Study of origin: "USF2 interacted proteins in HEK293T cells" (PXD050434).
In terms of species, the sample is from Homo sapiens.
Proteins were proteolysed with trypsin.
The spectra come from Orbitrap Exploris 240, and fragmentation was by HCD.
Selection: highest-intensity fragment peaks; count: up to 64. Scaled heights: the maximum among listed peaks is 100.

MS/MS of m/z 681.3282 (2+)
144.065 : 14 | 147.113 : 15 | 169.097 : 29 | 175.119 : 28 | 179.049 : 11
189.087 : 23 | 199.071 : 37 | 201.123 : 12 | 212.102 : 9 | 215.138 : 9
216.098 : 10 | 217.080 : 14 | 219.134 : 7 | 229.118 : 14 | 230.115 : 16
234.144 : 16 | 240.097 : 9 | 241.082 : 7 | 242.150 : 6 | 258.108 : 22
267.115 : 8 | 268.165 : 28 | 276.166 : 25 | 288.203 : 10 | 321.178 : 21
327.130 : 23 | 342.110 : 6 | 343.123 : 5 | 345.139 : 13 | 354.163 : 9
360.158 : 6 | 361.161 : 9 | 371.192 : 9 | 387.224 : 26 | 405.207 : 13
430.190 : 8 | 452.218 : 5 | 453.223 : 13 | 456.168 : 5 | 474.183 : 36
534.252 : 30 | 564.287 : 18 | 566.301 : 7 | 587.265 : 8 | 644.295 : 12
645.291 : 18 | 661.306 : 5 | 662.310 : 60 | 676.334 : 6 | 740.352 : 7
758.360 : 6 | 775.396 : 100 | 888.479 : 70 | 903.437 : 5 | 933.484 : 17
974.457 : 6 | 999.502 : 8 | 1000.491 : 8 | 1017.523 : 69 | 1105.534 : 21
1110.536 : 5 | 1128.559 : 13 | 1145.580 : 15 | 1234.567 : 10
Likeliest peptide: DTQELLQEETR
Probability: 99%
Formula: C55H92N16O24
Precursor mass error: -3.8 ppm
Bond coverage: 9 of 10
Termini: one end was not made by the enzyme
Peak identities: y1+ = 175.12, a2+ = 189.09, b2-H2O+ = 199.07, int(TQ-H2O) = 212.10, b2+ = 217.08, int(TQ) = 230.12, int(QE-H2O) = 240.10, int(LQ) = 242.15, int(QE) = 258.11, y2+ = 276.17, b3-H2O+ = 327.13, b3+ = 345.14, int(QEL) = 371.19, y3+ = 405.21, b4-H2O+ = 456.17, b4+ = 474.18, y4+ = 534.25, y9-H2O++ = 564.29, b5+ = 587.27, y5-H2O+ = 644.30, y5-NH3+ = 645.29, y5+ = 662.31, y6-NH3+ = 758.36, y6+ = 775.40, y7+ = 888.48, y8-H2O+ = 999.50, y8-NH3+ = 1000.49, y8+ = 1017.52, y9-NH3+ = 1128.56, y9+ = 1145.58